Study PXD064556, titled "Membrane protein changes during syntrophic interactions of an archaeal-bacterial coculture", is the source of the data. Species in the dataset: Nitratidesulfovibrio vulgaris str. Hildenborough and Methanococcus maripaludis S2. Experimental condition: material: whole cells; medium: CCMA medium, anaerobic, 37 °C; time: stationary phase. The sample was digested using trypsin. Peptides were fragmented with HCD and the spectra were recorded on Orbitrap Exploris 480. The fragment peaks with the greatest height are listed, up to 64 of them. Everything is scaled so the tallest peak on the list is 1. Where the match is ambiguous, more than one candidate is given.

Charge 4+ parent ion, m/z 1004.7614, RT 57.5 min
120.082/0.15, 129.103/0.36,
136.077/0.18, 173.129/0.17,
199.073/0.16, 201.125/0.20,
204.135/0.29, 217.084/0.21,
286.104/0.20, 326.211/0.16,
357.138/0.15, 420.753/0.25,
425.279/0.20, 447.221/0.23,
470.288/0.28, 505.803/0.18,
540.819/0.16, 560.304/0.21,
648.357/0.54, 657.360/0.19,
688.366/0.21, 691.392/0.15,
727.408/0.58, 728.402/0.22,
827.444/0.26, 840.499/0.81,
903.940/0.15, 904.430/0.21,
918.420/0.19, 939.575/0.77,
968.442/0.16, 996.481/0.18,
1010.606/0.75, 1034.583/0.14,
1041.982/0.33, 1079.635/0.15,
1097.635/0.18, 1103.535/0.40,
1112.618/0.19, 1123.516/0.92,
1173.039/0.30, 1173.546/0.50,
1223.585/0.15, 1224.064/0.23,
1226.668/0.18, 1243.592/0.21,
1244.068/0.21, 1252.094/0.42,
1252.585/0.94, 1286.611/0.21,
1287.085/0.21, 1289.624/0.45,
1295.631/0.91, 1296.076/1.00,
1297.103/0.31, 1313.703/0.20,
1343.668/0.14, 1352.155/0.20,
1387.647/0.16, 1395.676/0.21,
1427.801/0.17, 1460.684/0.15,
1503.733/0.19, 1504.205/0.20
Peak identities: 204.14 (y2) | 447.22 (y5) | 560.30 (y6) | 688.37 (y8) | 918.42 (y10) | 1103.54 (y12) | 1289.62 (y13) | 1503.73 (y15) | 903.94 (y18++) | 968.44 (y19++) | 1041.98 (y20++) | 1123.52 (y21++) | 1173.04 (y22++) | 1223.59 (y23++) | 1252.09 (y24++) | 1352.16 (y26++) | 1395.68 (y27++) | 727.41 (b6) | 840.50 (b7) | 420.75 (b7++) | 939.58 (b8) | 470.29 (b8++) | 1010.61 (b9) | 505.80 (b9++) | 1097.64 (b10) | 1226.67 (b11) | 1313.70 (b12) | 657.36 (b12++) | 129.10 (y1-H2O) | 1243.59 (y24-NH3++) | 1286.61 (y25-H2O++) | 1287.09 (y25-NH3++) | 1079.64 (b10-H2O) | 540.82 (b10-NH3++) | 648.36 (b12-H2O++) | 827.44 (b16-H2O++) | 173.13 (int. SL-CO) | 199.07 (int. SE-H2O) | 201.13 (int. SL) | 217.08 (int. SE) | 120.08 (imm F) | 136.08 (imm Y) | 1173.55 (y22++ iso1) | 1252.59 (y24++ iso1)
Best candidate: LRTQIDIVASESLSGTVYFEMGDTIWGKDDGALGADGK (90%)
Mods: none
Intensity explained: 73%
Backbone bonds with an ion: 22 of 37
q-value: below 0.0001
From protein: Porin (DVU_0799, Q72DY0)
Residues: 63-100
Protein's organism: Nitratidesulfovibrio vulgaris
Precursor neutral mass: 4015.016 Da
Order taken from the database: L1-D6, L13-S14, M21-D23, T24-I25, G27-K28, G31-A32, G34-D36, G37-K38